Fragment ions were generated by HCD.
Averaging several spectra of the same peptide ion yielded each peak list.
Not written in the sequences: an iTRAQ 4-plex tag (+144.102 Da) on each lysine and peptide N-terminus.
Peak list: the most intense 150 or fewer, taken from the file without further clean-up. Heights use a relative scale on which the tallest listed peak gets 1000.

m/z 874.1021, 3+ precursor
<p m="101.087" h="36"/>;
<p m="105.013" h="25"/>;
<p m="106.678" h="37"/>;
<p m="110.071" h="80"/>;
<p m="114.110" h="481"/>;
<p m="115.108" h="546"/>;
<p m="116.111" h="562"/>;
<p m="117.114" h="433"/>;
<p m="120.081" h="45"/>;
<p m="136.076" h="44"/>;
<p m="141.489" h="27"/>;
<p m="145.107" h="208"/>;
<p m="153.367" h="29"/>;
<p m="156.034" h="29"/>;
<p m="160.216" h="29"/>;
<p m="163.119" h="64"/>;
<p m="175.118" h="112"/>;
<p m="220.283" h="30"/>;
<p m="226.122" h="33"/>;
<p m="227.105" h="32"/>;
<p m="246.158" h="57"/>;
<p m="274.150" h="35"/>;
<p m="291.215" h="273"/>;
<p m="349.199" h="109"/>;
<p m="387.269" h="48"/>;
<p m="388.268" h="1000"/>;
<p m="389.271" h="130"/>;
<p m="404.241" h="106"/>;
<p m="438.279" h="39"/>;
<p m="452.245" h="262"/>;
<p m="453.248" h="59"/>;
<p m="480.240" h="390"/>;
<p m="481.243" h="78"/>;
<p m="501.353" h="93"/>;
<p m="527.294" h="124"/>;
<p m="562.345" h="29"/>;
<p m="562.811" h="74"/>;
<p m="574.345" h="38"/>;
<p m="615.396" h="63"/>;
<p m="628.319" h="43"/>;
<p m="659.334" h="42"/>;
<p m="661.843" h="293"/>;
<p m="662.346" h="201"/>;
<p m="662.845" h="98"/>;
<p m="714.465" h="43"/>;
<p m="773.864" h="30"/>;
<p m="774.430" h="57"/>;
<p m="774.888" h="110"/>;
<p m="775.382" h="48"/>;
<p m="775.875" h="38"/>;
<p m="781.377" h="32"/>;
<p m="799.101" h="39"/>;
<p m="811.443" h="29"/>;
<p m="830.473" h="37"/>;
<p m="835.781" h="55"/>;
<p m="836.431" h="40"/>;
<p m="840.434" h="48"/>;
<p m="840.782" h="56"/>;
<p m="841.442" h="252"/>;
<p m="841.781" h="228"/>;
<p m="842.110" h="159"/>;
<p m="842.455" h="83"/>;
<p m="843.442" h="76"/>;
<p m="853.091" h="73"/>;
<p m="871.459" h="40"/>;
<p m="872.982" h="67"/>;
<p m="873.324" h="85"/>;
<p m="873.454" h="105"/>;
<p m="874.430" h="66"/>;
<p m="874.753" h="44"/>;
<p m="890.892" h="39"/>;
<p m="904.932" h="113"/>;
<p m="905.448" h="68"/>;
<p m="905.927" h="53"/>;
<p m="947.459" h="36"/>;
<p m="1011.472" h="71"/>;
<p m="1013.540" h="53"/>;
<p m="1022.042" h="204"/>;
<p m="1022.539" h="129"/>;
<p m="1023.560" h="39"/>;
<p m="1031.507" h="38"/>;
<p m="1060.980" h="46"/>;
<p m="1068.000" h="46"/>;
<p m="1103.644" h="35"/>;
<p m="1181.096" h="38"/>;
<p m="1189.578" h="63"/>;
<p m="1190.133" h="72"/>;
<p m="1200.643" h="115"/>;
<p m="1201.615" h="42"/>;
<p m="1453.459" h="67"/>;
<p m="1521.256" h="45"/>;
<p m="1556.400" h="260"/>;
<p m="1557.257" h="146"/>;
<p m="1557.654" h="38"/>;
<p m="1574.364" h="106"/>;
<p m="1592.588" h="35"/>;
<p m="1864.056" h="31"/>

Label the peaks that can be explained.
114.110: reporter ion | 115.108: reporter ion | 116.111: reporter ion | 117.114: reporter ion | 120.081: imm. F | 145.107: whole tag | 227.105: PE internal | 291.215: y1 | 349.199: b2 | 388.268: y2 | 389.271: y2 13C | 452.245: a3 | 453.248: a3 13C | 480.240: b3 | 481.243: b3 13C | 501.353: y3 | 527.294: b7^2 | 562.811: b8^2 | 574.345: PGFK internal | 615.396: y4 | 661.843: b10-H3PO4^2 | 662.346: b10-H3PO4^2 13C | 662.845: b10-H3PO4^2 13C2 | 714.465: y5 | 774.430: PGFKAE internal | 774.888: b12-H3PO4^2 | 775.382: b12-H3PO4^2 13C | 775.875: b12-H3PO4^2 13C2 | 781.377: b6 | 841.442: prec-H3PO4^3 | 841.781: prec-H3PO4^3 13C | 842.110: prec-H3PO4^3 13C2 | 842.455: prec-H3PO4^3 13C3 | 904.932: b14-H3PO4^2 | 905.448: b14-H3PO4^2 13C | 1022.042: y16-H3PO4^2 | 1022.539: y16-H3PO4^2 13C | 1200.643: y9

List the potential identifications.
FGMPGFKAES[Phospho]PEMEVNLPK - 99%

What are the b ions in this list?
b2, b3, b6, b7 and b8.

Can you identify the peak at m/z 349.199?
The peak at m/z 349.199 is b2: the first 2 residues (FG), charge 1+.

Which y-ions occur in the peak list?
y1, y2, y3, y4, y5 and y9.